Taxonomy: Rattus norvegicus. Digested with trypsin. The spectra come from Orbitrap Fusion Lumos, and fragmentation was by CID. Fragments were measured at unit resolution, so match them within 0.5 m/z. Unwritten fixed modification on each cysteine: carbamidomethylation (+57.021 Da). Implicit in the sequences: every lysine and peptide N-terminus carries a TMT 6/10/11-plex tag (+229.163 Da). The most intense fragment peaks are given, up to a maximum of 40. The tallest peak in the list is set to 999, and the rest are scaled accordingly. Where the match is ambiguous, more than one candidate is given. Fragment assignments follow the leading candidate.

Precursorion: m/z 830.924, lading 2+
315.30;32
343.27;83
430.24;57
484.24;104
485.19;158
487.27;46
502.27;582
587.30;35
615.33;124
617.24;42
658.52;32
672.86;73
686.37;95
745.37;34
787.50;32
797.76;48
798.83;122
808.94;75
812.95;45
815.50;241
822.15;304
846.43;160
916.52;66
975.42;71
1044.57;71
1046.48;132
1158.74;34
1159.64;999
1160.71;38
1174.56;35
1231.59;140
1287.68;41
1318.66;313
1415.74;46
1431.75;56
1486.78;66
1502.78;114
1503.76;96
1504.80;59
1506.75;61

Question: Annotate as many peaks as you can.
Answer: 502.27: y5 | 617.24: y6 +D | 745.37: y7 +Q | 846.43: y8 +T | 975.42: y9 +E | 1046.48: y10 +A | 1174.56: y11 +Q | 1231.59: y12 +G | 1318.66: y13 +S | 343.27: b1 +L | 430.24: b2 +S | 487.27: b3 +G | 615.33: b4 +Q | 686.37: b5 +A | 815.50: b6 +E | 916.52: b7 +T | 1044.57: b8 +Q | 1159.64: b9 +D | 1287.68: b10 +Q | 1415.74: b12 +GA | 1486.78: b13 +A | 484.24: y5-H2O | 485.19: y5-NH3 | 315.30: a1 | 587.30: a4 | 658.52: a5 | 787.50: a6 | 822.15: parent-H2O++ | 1160.71: b9 iso1

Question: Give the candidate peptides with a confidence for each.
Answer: LSGQAETQDQGAAR [firm]

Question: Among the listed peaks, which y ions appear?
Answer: y5, y6, y7, y8, y9, y10, y11, y12 and y13.

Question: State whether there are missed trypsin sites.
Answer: Zero missed sites.

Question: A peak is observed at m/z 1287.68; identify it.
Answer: You are looking at b10 at m/z 1287.68, which corresponds to the first 10 residues (LSGQAETQDQ), charge 1+.